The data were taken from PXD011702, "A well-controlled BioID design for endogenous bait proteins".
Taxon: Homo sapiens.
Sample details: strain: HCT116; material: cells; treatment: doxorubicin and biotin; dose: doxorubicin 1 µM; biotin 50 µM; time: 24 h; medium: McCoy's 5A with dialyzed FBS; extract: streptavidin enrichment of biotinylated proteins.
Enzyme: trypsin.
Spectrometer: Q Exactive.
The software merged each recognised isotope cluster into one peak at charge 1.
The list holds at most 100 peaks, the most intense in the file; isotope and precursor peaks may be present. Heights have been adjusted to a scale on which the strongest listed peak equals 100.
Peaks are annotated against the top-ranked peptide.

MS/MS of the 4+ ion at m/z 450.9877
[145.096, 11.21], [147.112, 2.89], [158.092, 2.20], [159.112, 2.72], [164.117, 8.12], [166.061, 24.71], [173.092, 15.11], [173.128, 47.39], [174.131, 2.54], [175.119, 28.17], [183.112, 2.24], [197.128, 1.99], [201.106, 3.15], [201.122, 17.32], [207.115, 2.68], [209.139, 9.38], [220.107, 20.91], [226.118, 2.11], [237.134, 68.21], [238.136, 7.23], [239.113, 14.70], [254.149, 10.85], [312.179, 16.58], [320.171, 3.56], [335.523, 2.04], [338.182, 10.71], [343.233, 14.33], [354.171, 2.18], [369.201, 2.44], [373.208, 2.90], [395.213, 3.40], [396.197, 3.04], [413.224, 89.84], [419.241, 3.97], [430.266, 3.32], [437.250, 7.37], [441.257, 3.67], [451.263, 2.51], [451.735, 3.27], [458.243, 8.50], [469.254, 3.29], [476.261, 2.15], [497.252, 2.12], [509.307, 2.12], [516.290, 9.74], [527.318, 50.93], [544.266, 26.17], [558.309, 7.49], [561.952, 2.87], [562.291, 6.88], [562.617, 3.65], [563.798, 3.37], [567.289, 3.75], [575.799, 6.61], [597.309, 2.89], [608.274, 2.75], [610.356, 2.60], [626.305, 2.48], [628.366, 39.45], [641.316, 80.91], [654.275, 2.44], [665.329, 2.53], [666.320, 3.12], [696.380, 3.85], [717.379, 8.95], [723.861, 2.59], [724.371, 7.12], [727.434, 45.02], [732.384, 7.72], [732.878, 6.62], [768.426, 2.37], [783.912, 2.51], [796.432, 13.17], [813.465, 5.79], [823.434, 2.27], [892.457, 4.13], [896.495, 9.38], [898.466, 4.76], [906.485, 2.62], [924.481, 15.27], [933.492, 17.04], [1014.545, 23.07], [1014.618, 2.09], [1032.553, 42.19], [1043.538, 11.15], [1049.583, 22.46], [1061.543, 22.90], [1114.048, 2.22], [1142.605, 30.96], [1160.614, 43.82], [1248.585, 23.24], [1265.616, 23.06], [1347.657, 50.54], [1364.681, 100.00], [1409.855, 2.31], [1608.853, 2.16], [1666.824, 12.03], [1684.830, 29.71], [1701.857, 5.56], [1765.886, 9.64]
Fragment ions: y_1 +R at 175.12 | y_2 +H at 312.18 | y_3 +T at 413.22 | y_3 2+ at 207.12 | y_4 +M at 544.27 | y_5 +P at 641.32 | y_9 2+ at 575.80 | y_10 +D at 1265.62 | y_11 +V at 1364.68 | y_12 2+ +V at 732.38 | y_14 +HT at 1701.86 | b_2 +VH at 237.13 | b_3 +T at 338.18 | b_4 +V at 437.25 | b_9 at 1032.55 | b_10 +Q at 1160.61 | b_13 3+ +PMT at 497.25 | y_1-NH3 at 158.09 | y_3-H2O at 395.21 | y_3-NH3 at 396.20 | y_9-NH3 2+ at 567.29 | y_10-NH3 at 1248.59 | y_11-NH3 at 1347.66 | y_12-NH3 2+ at 723.86 | y_14-NH3 at 1684.83 | b_3-H2O at 320.17 | b_4-H2O at 419.24 | b_9-H2O at 1014.55 | b_10-H2O at 1142.61 | a_2 at 209.14 | internal-TV-CO at 173.13 | internal-TV-H2O at 183.11 | internal-TV at 201.12 | internal-PQ at 226.12 | internal-HT at 239.11 | internal-TV-CO isotope at 174.13 | b_2 isotope at 238.14
Leading candidate: VHTVVDRPQQPMTHR
Confidence: 99%
Modified residues: none; Elemental formula: C76H125N27O22S; Theoretical neutral mass: 1799.9213 Da; Intensity explained: 61%; Bonds covered: 12 of 14; Organism: Homo sapiens